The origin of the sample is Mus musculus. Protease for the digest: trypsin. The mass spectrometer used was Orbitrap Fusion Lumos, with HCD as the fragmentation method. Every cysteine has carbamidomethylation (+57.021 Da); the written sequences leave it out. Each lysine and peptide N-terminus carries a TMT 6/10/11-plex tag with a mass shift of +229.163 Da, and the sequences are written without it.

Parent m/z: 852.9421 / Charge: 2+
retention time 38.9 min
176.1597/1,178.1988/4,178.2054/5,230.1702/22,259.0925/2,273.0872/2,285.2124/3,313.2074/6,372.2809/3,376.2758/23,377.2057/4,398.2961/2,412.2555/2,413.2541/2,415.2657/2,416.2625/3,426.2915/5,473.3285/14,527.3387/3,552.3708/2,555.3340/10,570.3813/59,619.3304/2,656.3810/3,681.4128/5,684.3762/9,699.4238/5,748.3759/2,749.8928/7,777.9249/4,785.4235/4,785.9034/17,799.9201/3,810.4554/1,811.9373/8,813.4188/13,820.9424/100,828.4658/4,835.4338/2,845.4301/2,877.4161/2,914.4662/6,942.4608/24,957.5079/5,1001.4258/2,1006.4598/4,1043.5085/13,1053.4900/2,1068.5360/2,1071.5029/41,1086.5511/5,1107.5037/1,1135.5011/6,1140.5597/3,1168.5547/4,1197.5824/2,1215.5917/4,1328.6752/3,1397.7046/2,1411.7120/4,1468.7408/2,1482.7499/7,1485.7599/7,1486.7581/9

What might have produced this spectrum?
M(+15.99)LEEEEEPPK
Estimated probability: 0.99

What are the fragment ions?
820.9424  precursor-CH4SO^2
570.3813  y3
1071.5029  b7-CH4SO
942.4608  b6-CH4SO
376.2758  y1
230.1702  cleaved tag
473.3285  y2
813.4188  b5-CH4SO
555.3340  b3-CH4SO
684.3762  b4-CH4SO
1135.5011  b7
699.4238  y4
681.4128  y4-H2O
1086.5511  y7
426.2915  b2-CH4SO
957.5079  y6
828.4658  y5
377.2057  b1
1168.5547  b8-CH4SO
1215.5917  y8
1006.4598  b6
1328.6752  y9
877.4161  b5
619.3304  b3
552.3708  y3-H2O
748.3759  b4
1068.5360  y7-H2O
1197.5824  y8-H2O
1107.5037  a7
810.4554  y5-H2O